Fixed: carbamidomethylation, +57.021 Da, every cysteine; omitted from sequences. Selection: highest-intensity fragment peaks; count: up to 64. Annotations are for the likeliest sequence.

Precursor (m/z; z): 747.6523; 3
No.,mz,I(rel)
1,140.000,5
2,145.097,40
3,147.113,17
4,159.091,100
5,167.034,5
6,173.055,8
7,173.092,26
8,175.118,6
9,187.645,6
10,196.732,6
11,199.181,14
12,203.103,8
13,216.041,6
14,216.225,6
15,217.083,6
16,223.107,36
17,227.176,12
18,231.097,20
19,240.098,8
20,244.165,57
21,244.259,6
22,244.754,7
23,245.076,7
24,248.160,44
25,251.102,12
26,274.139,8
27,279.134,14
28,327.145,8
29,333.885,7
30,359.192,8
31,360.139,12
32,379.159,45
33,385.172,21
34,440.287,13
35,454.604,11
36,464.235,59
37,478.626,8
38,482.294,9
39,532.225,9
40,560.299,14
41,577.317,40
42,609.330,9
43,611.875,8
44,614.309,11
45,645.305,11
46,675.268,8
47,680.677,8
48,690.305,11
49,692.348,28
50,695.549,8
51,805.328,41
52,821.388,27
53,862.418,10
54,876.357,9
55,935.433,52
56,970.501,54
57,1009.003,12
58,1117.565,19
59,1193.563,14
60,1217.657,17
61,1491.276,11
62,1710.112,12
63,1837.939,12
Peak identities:
147.113	y1
248.160	y2
464.235	y4
577.317	y5
692.348	y6
821.388	y7
935.433	y8
173.092	b2
274.139	b3
532.225	b5
359.192	y3-H2O
560.299	y5-NH3
385.172	b4-H2O
145.097	a2
203.103	int(TE-CO)
217.083	int(SE)
231.097	int(TE)
245.076	int(ED)
360.139	int(TEE)
159.091	imm W
Best hit: TATEEWGTEDWNEDLSETK
Probability: 99%
Could also be: nothing close
Elemental formula: C95H137N23O40
Monoisotopic mass: 2239.9393 Da
Precursor error: -1.9 ppm
Intensity explained: 48%
Backbone bonds with an ion: 10 of 18
Stretches of unproven order: T1-A2, W6-W11, S16-E17

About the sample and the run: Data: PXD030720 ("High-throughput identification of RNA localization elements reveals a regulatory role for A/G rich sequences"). The sample derives from Mus musculus. The proteins underwent trypsin digestion. The instrument was Q Exactive HF. Fragment peaks have been charge-reduced to 1+ wherever their charge could be determined.